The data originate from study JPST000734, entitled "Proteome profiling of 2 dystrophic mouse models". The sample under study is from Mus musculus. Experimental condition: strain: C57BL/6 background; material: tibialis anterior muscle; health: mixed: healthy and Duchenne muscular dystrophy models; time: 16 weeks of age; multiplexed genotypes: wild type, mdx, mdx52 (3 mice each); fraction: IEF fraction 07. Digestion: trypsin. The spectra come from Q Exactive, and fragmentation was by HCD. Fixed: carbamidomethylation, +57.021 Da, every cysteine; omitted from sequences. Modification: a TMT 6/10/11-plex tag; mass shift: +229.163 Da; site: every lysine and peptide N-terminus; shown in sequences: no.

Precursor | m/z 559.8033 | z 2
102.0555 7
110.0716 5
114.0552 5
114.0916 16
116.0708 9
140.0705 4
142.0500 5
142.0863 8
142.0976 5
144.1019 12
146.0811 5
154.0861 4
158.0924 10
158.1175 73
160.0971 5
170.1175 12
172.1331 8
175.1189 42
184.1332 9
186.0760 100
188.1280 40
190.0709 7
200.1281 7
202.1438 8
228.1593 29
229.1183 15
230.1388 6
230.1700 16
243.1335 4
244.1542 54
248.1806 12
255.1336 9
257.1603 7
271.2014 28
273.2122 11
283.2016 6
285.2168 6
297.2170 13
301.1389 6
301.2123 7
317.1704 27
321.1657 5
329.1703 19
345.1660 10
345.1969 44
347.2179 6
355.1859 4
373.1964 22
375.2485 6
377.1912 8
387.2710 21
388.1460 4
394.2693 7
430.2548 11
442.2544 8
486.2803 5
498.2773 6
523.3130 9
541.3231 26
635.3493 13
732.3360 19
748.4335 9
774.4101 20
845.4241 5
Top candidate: N[+0.9840]ASNDIVR
Confidence: firm
Theoretical neutral mass: 1117.5930 Da | Explained intensity: 19% | Source protein: 26S proteasome non-ATPase regulatory subunit 1 (Psmd1, Q3TXS7) | Organism: Mus musculus | Stretches of unproven order: A2-D5
Explained peaks:
102.0555 7 ?
110.0716 5 ?
114.0552 5 ?
114.0916 16 ?
116.0708 9 ?
140.0705 4 ?
142.0500 5 ?
142.0863 8 ?
142.0976 5 ?
144.1019 12 ?
146.0811 5 ?
154.0861 4 ?
158.0924 10 y1-NH3
158.1175 73 ?
160.0971 5 ?
170.1175 12 ?
172.1331 8 ?
175.1189 42 y1
184.1332 9 ?
186.0760 100 ?
188.1280 40 ?
190.0709 7 ?
200.1281 7 ?
202.1438 8 ?
228.1593 29 ?
229.1183 15 ?
230.1388 6 ?
230.1700 16 whole tag
243.1335 4 ?
244.1542 54 ?
248.1806 12 ?
255.1336 9 ?
257.1603 7 y2-NH3
271.2014 28 ?
273.2122 11 ?
283.2016 6 ?
285.2168 6 ?
297.2170 13 ?
301.1389 6 ?
301.2123 7 ?
317.1704 27 ?
321.1657 5 ?
329.1703 19 ?
345.1660 10 ?
345.1969 44 b1
347.2179 6 ?
355.1859 4 ?
373.1964 22 ?
375.2485 6 ?
377.1912 8 ?
387.2710 21 y3
388.1460 4 ?
394.2693 7 ?
430.2548 11 ?
442.2544 8 ?
486.2803 5 ?
498.2773 6 ?
523.3130 9 ?
541.3231 26 ?
635.3493 13 ?
732.3360 19 b5
748.4335 9 ?
774.4101 20 y7
845.4241 5 b6